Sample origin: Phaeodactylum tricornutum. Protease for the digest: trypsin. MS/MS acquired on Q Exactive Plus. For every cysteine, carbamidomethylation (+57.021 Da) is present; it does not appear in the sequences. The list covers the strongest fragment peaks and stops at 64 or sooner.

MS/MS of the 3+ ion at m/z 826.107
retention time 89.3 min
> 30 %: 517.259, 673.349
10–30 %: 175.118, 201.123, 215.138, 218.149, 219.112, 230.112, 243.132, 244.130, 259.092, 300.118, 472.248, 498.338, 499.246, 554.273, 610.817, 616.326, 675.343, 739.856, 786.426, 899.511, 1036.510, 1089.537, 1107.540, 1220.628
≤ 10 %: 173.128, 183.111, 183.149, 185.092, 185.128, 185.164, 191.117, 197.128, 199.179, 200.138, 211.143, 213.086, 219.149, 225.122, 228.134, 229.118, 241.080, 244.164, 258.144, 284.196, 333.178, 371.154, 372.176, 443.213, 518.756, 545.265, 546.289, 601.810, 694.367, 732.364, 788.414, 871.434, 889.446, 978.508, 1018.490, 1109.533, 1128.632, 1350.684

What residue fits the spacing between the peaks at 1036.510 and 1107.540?
The spacing comes out at 71.030. That corresponds to alanine (A), residue mass 71.037.

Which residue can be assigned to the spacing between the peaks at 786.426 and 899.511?
Observed difference: 113.085. Matching residue: leucine or isoleucine (L/I). Residue mass: 113.084.

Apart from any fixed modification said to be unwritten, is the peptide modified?
No, nothing to report.

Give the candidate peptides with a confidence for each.
1) ELGDFKGAAFALEEVILGVPSDAK [99%]

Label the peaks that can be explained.
218.149 -> y2 +AK, 333.178 -> y3 +D, 517.259 -> y5 +PS, 616.326 -> y6 +V, 673.349 -> y7 +G, 786.426 -> y8 +L, 899.511 -> y9 +I, 243.132 -> b2 +EL, 889.446 -> b9, 1036.510 -> b10 +F, 518.756 -> b10^2, 1107.540 -> b11 +A, 554.273 -> b11^2, 1220.628 -> b12 +L, 610.817 -> b12^2, 675.343 -> b13^2 +E, 739.856 -> b14^2 +E, 200.138 -> y2-H2O, 201.123 -> y2-NH3, 499.246 -> y5-H2O, 225.122 -> b2-H2O, 871.434 -> b9-H2O, 1018.490 -> b10-H2O, 1089.537 -> b11-H2O, 545.265 -> b11-H2O^2, 601.810 -> b12-H2O^2, 215.138 -> a2, 185.092 -> PS internal, 185.128 -> AL internal, 191.117 -> AF-CO internal, 197.128 -> VP internal, 219.112 -> AF internal, 229.118 -> EV internal, 241.080 -> EE-H2O internal, 259.092 -> EE internal, 284.196 -> ILG internal, 300.118 -> PSD internal, 371.154 -> PSDA internal, 372.176 -> LEE internal, 443.213 -> ALEE internal